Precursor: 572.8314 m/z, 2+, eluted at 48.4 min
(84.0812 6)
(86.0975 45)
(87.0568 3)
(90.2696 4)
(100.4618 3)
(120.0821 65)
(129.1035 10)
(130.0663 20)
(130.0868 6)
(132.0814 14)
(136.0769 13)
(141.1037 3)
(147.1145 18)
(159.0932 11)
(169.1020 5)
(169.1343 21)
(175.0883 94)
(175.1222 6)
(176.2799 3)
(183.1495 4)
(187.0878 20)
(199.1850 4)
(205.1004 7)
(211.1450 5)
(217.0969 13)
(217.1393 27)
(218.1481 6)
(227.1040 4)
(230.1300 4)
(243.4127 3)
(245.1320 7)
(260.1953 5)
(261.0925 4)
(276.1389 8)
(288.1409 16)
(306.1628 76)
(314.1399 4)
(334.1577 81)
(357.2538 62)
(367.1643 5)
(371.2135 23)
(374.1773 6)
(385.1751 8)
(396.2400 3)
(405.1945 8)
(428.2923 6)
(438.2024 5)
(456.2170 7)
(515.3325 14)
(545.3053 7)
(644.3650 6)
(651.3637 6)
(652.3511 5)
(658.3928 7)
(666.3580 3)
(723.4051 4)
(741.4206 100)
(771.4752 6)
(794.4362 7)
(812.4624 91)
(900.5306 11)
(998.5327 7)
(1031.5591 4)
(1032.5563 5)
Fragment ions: 147.1145 (y1) | 218.1481 (y2) | 545.3053 (y5) | 658.3928 (y6) | 771.4752 (y7) | 900.5306 (y8) | 1031.5591 (y9) | 245.1320 (b2) | 374.1773 (b3) | 998.5327 (b9) | 129.1035 (y1-18) | 130.0868 (y1-17) | 217.1393 (a2) | 84.0812 (immonium K-17) | 86.0975 (immonium L/I) | 87.0568 (immonium N) | 1032.5563 (y9 13C)
Plausible peptides:
  IMELINNVAK: 90%
Mods: none | Elemental formula: C50H89N13O15S | Calculated mass: 1143.6322 Da | Precursor error: +14.0 ppm | Explained intensity: 17% | Cleavages seen: 7 of 9 | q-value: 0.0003 | Protein match: ATP synthase F(1) complex subunit beta, mitochondrial (ATP5F1B, P06576) | Position in protein: 216-225 | Organism: Homo sapiens | Specificity: one end was not made by the enzyme | Order not fixed by the main ion series: N6-V8

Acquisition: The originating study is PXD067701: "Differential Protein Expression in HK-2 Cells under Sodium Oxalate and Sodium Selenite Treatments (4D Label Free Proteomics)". The specimen is from Homo sapiens. Proteins were cut into peptides with trypsin. MS/MS on Q Exactive, fragmentation by HCD.